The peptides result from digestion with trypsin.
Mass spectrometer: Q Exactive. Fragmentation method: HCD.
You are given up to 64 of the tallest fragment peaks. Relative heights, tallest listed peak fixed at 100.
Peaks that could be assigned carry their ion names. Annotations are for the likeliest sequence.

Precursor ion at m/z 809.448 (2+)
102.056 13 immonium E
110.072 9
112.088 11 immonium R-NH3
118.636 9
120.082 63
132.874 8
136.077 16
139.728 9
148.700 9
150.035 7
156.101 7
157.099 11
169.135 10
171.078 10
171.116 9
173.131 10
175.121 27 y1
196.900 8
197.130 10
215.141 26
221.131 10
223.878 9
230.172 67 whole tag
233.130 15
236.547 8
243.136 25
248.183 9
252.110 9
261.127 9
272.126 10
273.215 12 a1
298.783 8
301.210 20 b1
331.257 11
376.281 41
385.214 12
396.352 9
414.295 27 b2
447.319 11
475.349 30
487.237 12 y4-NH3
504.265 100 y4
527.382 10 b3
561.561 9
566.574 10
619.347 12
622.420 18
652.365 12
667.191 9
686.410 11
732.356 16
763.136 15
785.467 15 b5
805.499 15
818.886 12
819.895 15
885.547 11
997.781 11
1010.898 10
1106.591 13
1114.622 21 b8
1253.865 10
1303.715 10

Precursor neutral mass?
1616.881 Da, which is the difference m/z − 1.00728 multiplied by 2.

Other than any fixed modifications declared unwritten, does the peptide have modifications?
Yes, it has a TMT 6/10/11-plex tag on the N-terminus.

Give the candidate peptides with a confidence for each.
[+229.1629]-ALLEELTDPTMR, firm, 99%

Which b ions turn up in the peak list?
b1, b2, b3, b5 and b8.

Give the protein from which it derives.
Ankyrin repeat and SAM domain-containing protein 1A (Anks1a, P59672, Mus musculus), residues 184 to 195; it is shared, with other genes numbering 1.